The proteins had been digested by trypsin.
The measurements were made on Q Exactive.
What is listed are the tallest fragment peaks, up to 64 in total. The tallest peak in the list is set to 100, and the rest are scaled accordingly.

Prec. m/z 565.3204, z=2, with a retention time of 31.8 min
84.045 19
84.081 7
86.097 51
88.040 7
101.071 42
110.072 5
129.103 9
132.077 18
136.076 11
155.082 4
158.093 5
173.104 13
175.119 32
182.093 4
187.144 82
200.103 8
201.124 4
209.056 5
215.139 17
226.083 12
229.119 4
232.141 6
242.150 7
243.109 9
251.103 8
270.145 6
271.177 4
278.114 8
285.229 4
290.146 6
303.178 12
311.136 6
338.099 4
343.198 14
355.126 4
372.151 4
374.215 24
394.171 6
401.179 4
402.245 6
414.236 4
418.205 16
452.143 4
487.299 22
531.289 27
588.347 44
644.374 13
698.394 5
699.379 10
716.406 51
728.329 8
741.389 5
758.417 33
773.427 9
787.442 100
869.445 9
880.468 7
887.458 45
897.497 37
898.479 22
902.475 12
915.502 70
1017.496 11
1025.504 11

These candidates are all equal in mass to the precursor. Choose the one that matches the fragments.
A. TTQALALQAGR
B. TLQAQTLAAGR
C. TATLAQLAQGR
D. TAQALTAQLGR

Option: B; peptide: TLQAQTLAAGR. Series b and y, matched ions: 3 for A, 12 for B, 2 for C and 2 for D.

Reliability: firm, 99%
Peak labels: y1 +R at 175.119, y2 +G at 232.141, y3 +A at 303.178, y4 +A at 374.215, y5 +L at 487.299, y6 +T at 588.347, y7 +Q at 716.406, y8 +A at 787.442, y9 +Q at 915.502, b2 +TL at 215.139, b3 +Q at 343.198, b4 +A at 414.236, y1-NH3 at 158.093, y7-H2O at 698.394, y7-NH3 at 699.379, y9-H2O at 897.497, y9-NH3 at 898.479, a2 at 187.144, internal QA at 200.103, internal LQ at 242.150, immonium Q-NH3 at 84.045, immonium L/I at 86.097, immonium Q at 101.071
Probably co-isolated: NQENLLQDR/2 at m/z 565.29, with b2 at 243.109, y2 at 290.146, b3 at 372.151, y3 at 418.205, y4 at 531.289, y5 at 644.374, y6 at 758.417, y7 at 887.458